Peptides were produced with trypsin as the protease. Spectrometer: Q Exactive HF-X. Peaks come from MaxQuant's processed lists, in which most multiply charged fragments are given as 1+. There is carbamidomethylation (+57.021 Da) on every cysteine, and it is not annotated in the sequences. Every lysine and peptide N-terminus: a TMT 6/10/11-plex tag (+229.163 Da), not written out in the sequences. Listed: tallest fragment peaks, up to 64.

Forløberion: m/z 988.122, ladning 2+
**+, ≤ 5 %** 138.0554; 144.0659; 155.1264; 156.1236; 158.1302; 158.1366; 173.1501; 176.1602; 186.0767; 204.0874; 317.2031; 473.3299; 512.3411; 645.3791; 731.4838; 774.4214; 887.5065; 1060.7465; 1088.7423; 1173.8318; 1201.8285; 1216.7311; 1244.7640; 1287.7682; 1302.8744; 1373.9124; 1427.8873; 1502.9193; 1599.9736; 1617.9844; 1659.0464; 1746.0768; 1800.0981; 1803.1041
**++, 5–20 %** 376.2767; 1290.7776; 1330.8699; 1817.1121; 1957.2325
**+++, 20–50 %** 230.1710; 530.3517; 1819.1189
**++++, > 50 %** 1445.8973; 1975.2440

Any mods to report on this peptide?
The answer is no.

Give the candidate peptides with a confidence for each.
SGKKLEDGPK
P(correct): 99%

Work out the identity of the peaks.
230.1710: tag ion | 317.2031: b1 | 376.2767: y1 | 473.3299: y2 | 512.3411: y3-18 | 530.3517: y3 | 645.3791: y4 | 731.4838: b3 | 774.4214: y5 | 887.5065: y6 | 1060.7465: a4 | 1088.7423: b4 | 1173.8318: a5 | 1201.8285: b5 | 1244.7640: y7 | 1302.8744: a6 | 1330.8699: b6 | 1427.8873: b7-18 | 1445.8973: b7 | 1502.9193: b8 | 1599.9736: b9 | 1659.0464: y9 | 1975.2440: parent